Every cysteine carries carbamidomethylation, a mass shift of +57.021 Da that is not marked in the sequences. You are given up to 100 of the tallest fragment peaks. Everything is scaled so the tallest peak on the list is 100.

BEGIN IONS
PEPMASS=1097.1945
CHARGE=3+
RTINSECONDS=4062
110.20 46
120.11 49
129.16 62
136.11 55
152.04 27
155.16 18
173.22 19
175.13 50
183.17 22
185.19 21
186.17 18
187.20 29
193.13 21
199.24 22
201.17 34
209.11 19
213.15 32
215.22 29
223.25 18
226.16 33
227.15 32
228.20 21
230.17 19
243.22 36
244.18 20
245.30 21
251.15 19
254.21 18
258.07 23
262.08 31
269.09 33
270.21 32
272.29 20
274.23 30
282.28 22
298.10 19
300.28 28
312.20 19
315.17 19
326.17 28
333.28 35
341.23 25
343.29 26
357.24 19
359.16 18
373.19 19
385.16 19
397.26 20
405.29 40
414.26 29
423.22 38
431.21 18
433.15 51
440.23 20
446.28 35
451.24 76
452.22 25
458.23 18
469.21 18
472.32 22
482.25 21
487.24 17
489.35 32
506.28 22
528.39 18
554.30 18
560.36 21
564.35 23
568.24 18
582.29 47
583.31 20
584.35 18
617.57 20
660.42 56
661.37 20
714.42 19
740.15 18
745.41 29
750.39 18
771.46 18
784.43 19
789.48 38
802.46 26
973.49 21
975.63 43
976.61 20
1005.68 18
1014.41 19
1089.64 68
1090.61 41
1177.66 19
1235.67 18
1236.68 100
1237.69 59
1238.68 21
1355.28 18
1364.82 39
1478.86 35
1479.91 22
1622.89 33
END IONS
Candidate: EAIHMYGPDYGFDTTINKFNWETLIASR
Assignment confidence: 0.99
Formula: C150H217N37O45S; Theoretical neutral mass: 3288.5550 Da; Precursor error: +2.0 ppm; Intensity explained: 47%; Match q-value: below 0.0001; From protein: Glutathione reductase (gor, P06715); Precursor neutral mass: 3288.562 Da; Residues the ladder does not order: E1-A2, I3-H4, P8-D9, G11-I16, T23-L24
Labelled peaks: [(175.13, "y1"), (262.08, "y2"), (333.28, "y3"), (446.28, "y4"), (660.42, "y6"), (789.48, "y7"), (975.63, "y8"), (1089.64, "y9"), (1236.68, "y10"), (1364.82, "y11"), (1478.86, "y12"), (201.17, "b2"), (451.24, "b4"), (226.16, "b4++"), (582.29, "b5"), (745.41, "b6"), (373.19, "b6++"), (802.46, "b7"), (1014.41, "b9"), (1177.66, "b10"), (315.17, "y3-H2O"), (771.46, "y7-H2O"), (1235.67, "y21-H2O++"), (183.17, "b2-H2O"), (784.43, "b7-H2O"), (173.22, "a2"), (554.30, "a5"), (110.20, "Imm-H"), (120.11, "Imm-F"), (136.11, "Imm-Y"), (452.22, "b4 isotope"), (583.31, "b5 isotope"), (661.37, "y6 isotope"), (976.61, "y8 isotope"), (1090.61, "y9 isotope"), (1237.69, "y10 isotope"), (1479.91, "y12 isotope")]

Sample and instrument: Species sampled: Escherichia coli. Recorded for this sample: material: cell pellet; medium: Mueller-Hinton II broth; time: overnight culture. Proteolysis was carried out with trypsin. Peptides were fragmented with HCD and the spectra were recorded on Orbitrap Fusion Lumos. Fragment tolerance: 0.5 m/z.